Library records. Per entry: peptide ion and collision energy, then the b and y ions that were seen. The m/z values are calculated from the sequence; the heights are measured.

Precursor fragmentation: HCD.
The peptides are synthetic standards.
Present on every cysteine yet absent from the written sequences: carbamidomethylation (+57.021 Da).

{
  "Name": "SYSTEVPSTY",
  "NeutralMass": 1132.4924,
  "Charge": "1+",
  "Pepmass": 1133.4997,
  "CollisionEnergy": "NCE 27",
  "peakList": [[182.081,10,"y(1)"],[251.103,40,"b(2)"],[283.129,140,"y(2)"],[338.135,30,"b(3)"],[370.161,40,"y(3)"],[439.182,20,"b(4)"],[467.214,999,"y(4)"],[566.282,140,"y(5)"],[568.225,170,"b(5)"],[667.293,110,"b(6)"],[764.346,10,"b(7)"],[952.426,20,"b(9)"]]
}

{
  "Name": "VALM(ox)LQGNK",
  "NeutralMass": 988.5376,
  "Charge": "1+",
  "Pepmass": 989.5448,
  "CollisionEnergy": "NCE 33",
  "peakList": [[147.113,140,"y(1)"],[171.113,260,"b(2)"],[261.156,150,"y(2)"],[284.197,779,"b(3)"],[318.177,460,"y(3)"],[431.232,999,"b(4)"],[446.236,779,"y(4)"],[544.316,280,"b(5)"],[559.320,939,"y(5)"],[672.375,120,"b(6)"],[706.355,200,"y(6)"],[729.396,90,"b(7)"],[819.439,150,"y(7)"],[890.476,80,"y(8)"]]
}

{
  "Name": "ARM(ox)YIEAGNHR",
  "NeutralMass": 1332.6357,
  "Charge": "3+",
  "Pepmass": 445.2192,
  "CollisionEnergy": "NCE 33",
  "peakList": [[156.593,20,"y(2)^2"],[175.119,420,"y(1)"],[188.094,90,"b(3)^2"],[228.146,80,"b(2)"],[242.125,130,"y(4)^2"],[269.626,40,"b(4)^2"],[277.643,150,"y(5)^2"],[375.181,460,"b(3)"],[426.221,120,"y(3)"],[483.242,769,"y(4)"],[538.244,999,"b(4)"],[554.279,929,"y(5)"],[651.328,300,"b(5)"],[683.322,939,"y(6)"],[780.371,170,"b(6)"],[796.406,60,"y(7)"]]
}

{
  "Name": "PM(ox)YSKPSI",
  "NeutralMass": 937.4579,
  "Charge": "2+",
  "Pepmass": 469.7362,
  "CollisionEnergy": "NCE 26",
  "peakList": [[132.102,50,"y(1)"],[219.134,90,"y(2)"],[245.095,799,"b(2)"],[316.187,589,"y(3)"],[360.673,240,"b(6)^2"],[404.189,250,"b(7)^2"],[408.159,170,"b(3)"],[421.210,120,"y(7)^2"],[444.282,60,"y(4)"],[495.191,120,"b(4)"],[531.314,240,"y(5)"],[623.286,260,"b(5)"],[694.377,999,"y(6)"],[720.339,40,"b(6)"],[807.371,40,"b(7)"],[841.412,609,"y(7)"]]
}

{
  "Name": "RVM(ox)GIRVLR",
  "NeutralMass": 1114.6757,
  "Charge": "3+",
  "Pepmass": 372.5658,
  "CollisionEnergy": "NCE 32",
  "peakList": [[175.119,999,"y(1)"],[194.139,44,"y(3)^2"],[202.110,118,"b(3)^2"],[256.177,250,"b(2)"],[288.203,529,"y(2)"],[328.732,59,"y(5)^2"],[357.243,323,"y(6)^2"],[365.213,176,"b(6)^2"],[387.271,881,"y(3)"],[403.212,132,"b(3)"],[414.747,73,"b(7)^2"],[430.760,88,"y(7)^2"],[460.234,294,"b(4)"],[471.289,73,"b(8)^2"],[480.295,191,"y(8)^2"],[573.318,44,"b(5)"]]
}

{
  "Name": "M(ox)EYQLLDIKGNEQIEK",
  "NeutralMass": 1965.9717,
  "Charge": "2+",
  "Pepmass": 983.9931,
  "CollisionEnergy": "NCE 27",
  "peakList": [[147.113,140,"y(1)"],[276.155,400,"y(2)"],[277.085,450,"b(2)"],[389.239,220,"y(3)"],[440.149,619,"b(3)"],[517.298,210,"y(4)"],[568.207,579,"b(4)"],[646.341,90,"y(5)"],[681.291,609,"b(5)"],[700.393,80,"y(12)^2"],[760.384,90,"y(6)"],[764.422,140,"y(13)^2"],[789.877,100,"b(13)^2"],[794.375,350,"b(6)"],[817.405,999,"y(7)"],[845.954,569,"y(14)^2"],[909.402,519,"b(7)"],[910.940,130,"b(15)^2"],[945.500,769,"y(8)"],[1022.486,240,"b(8)"],[1058.584,749,"y(9)"],[1150.581,50,"b(9)"],[1173.611,869,"y(10)"],[1207.603,30,"b(10)"],[1286.695,679,"y(11)"],[1321.646,50,"b(11)"],[1399.779,370,"y(12)"],[1450.688,50,"b(12)"],[1527.838,150,"y(13)"],[1578.747,40,"b(13)"],[1690.901,60,"y(14)"],[1691.831,140,"b(14)"],[1820.874,30,"b(15)"]]
}

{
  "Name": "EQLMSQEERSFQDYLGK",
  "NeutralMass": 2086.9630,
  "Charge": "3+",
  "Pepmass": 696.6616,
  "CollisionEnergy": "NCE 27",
  "peakList": [[147.113,20,"y(1)"],[204.134,60,"y(2)"],[258.108,120,"b(2)"],[317.218,40,"y(3)"],[371.193,50,"b(3)"],[480.282,60,"y(4)"],[557.288,30,"y(9)^2"],[621.809,70,"y(10)^2"],[686.331,130,"y(11)^2"],[723.367,30,"y(6)"],[750.360,130,"y(12)^2"],[793.876,999,"y(13)^2"],[859.396,639,"y(14)^2"],[915.938,500,"y(15)^2"]]
}

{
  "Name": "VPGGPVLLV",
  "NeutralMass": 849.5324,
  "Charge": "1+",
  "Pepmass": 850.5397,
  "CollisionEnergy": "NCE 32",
  "peakList": [[197.128,170,"b(2)"],[231.170,10,"y(2)"],[254.150,90,"b(3)"],[311.171,220,"b(4)"],[344.254,30,"y(3)"],[408.224,999,"b(5)"],[507.293,569,"b(6)"],[540.376,140,"y(5)"],[597.397,30,"y(6)"],[620.377,769,"b(7)"],[654.419,10,"y(7)"],[733.461,490,"b(8)"],[751.471,539,"y(8)"]]
}